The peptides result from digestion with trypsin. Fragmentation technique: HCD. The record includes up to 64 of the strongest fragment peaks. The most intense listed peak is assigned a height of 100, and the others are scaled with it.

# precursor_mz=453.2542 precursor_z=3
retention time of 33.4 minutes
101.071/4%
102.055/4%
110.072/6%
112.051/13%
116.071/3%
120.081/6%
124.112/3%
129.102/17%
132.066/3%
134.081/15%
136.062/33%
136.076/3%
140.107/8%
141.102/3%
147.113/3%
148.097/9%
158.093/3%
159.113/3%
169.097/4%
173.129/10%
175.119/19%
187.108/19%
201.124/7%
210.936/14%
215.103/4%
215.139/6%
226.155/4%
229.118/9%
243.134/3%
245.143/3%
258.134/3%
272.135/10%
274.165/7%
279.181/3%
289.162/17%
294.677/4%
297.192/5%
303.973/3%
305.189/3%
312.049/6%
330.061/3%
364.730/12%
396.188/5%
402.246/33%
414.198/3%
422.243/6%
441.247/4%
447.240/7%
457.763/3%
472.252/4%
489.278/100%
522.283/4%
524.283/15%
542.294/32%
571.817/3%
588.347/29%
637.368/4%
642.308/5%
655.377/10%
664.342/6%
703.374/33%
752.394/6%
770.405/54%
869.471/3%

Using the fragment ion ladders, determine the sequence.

Precursor m/z 453.2542 at 3+ works out to 1356.741 Da neutral mass.

Reading the y ions from the C-terminus, with water plus a proton (19.018) as the start:
y1 175.119: +156.101 = R
y2 289.162: +114.043 = N
y3 402.246: +113.084 = L/I
y4 489.278: +87.032 = S
y5 588.347: +99.069 = V
y6 703.374: +115.027 = D
The whole peptide (MH+) lies 654.37 above the last y ion, matching unidentified residues

From the N-terminus, the b series, with one proton (1.007) as its origin:
b2 226.155: +225.148 = perhaps K + P (order unknown)
b3 297.192: +71.037 = A
b5 441.247: +144.055 = perhaps G + S (order unknown)
b6 542.294: +101.047 = T
b7 655.377: +113.083 = L/I
b8 770.405: +115.028 = D
b9 869.471: +99.066 = V

Combined: [gap 225.148]A[gap 144.055]TLDVSLNR. These steps give only the mass of each gap. Leu and Ile weigh the same, so both are written L.

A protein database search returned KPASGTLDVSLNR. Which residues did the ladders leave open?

KP accounts for the 225.148 gap (calc. 225.148).
SG accounts for the 144.055 gap (calc. 144.053).
Whole peptide: calculated 1356.736 Da, measured 1356.741.

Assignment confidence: confident, 99%
Matched peaks:
m/z 489.278: y4
m/z 770.405: b8
m/z 703.374: y6
m/z 402.246: y3
m/z 542.294: b6
m/z 588.347: y5
m/z 175.119: y1
m/z 187.108: int(VS)
m/z 289.162: y2
m/z 524.283: b6-H2O
m/z 173.129: int(SL-CO)
m/z 655.377: b7
m/z 272.135: y2-NH3
m/z 229.118: int(LD)
m/z 201.124: int(SL)
m/z 215.139: int(TL)
m/z 752.394: b8-H2O
m/z 297.192: b3
m/z 522.283: y10-H2O++
m/z 472.252: y4-NH3
m/z 215.103: int(DV)
m/z 294.677: y5++
m/z 226.155: b2
m/z 637.368: b7-H2O
m/z 169.097: int(PA)
m/z 441.247: b5
m/z 159.113: int(VS-CO)
m/z 279.181: b3-H2O
m/z 414.198: int(PASGT)
m/z 245.143: y4++
m/z 141.102: int(PA-CO)
m/z 869.471: b9
m/z 158.093: y1-NH3